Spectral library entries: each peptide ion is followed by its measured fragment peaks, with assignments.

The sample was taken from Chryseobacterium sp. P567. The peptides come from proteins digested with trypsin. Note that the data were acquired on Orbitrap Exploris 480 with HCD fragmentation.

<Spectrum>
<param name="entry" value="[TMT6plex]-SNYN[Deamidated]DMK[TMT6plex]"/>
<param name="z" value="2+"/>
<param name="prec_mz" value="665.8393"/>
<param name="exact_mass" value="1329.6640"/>
<mz>110.071 136.076 156.077 157.133 158.130 173.150 175.156 176.160 186.153 188.160 202.078 230.170 248.180 289.207 317.202 330.270 334.230 376.276 403.250 413.234 431.245 507.316 566.314 580.244 594.308 604.331 605.314 611.334 612.319 622.343 637.349 642.836 643.327 643.843 648.322 650.832 656.834 657.327 691.370 692.307 709.335 720.344 737.370 743.309 752.377 807.336 824.361 857.351 900.432 955.404 973.412 997.450 1014.478 1016.418 1083.495 1101.507 1128.534 1154.536 1155.524 1158.526 1172.543 1173.545 1176.552 1176.712</mz>
<intensity>0.03 0.02 0.02 0.02 0.02 0.06 0.07 0.08 0.02 0.10 0.35 0.95 0.02 0.10 0.22 0.03 0.05 0.28 0.08 0.02 0.30 0.95 0.24 0.02 0.27 0.02 0.02 0.05 0.24 0.93 0.04 0.02 0.05 0.04 0.06 0.03 0.18 0.25 0.08 0.03 1.00 0.06 0.40 0.02 0.03 0.03 0.71 0.02 0.14 0.08 0.10 0.03 0.17 0.03 0.02 0.22 0.02 0.02 0.16 0.06 0.40 0.99 0.32 0.02</intensity>
<ann>"" "imm. Y" "" "" "" "" "" "" "" "" "" "whole tag" "" "a1" "b1" "" "" "y1" "a2" "b2-H2O" "b2" "y2" "a3" "" "b3" "y3-H2O" "y3-NH3" "" "" "y3" "" "" "" "" "" "" "precursor-H2O^2" "precursor-NH3^2" "" "b4-NH3" "b4" "y4-NH3" "y4" "" "" "b5-NH3" "b5" "" "y5" "b6" "" "y6-NH3" "y6" "" "" "" "" "" "" "" "" "" "" ""</ann>
</Spectrum>
Conf.: firm, 99%